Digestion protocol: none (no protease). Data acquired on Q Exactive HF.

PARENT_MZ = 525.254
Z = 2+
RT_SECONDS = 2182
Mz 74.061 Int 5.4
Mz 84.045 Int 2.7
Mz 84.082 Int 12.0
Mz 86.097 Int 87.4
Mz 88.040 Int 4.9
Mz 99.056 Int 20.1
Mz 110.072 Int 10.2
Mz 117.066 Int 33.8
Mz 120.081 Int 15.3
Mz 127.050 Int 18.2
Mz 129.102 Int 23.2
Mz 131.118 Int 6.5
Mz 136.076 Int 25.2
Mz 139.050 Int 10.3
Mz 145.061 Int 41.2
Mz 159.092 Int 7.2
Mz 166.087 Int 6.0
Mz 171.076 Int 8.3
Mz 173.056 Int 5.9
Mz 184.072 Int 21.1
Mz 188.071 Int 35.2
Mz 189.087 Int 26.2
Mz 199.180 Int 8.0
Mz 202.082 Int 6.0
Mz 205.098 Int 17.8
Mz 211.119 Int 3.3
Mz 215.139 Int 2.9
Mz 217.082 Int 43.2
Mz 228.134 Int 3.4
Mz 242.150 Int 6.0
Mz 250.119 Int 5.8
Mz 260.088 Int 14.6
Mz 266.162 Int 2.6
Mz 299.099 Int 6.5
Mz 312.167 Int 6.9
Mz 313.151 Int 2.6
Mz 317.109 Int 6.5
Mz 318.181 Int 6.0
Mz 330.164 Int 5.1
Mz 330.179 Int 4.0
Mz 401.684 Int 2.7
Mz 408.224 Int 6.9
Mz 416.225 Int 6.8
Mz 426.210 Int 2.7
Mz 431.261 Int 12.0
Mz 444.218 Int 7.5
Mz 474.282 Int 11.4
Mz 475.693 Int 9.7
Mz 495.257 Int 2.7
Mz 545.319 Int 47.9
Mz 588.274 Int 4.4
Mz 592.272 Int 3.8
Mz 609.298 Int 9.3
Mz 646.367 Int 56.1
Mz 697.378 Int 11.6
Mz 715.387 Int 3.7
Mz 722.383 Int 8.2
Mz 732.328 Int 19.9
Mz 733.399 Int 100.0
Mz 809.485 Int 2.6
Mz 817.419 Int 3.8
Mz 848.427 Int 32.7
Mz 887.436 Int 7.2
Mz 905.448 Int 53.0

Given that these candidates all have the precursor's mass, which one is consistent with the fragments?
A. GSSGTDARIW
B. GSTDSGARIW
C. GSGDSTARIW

Choice C (GSGDSTARIW).

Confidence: 99%
Peak assignments: 205.098 [y1], 318.181 [y2], 474.282 [y3], 545.319 [y4], 646.367 [y5], 733.399 [y6], 848.427 [y7], 905.448 [y8], 145.061 [b2], 202.082 [b3], 317.109 [b4], 732.328 [b8], 715.387 [y6-H2O], 887.436 [y8-H2O], 444.218 [y8-H2O++], 127.050 [b2-H2O], 184.072 [b3-H2O], 299.099 [b4-H2O], 117.066 [a2], 171.076 [internal ST-H2O], 173.056 [internal GD], 189.087 [internal ST], 260.088 [internal SGD], 416.225 [internal STAR], 74.061 [imm T], 86.097 [imm L/I], 88.040 [imm D], 159.092 [imm W]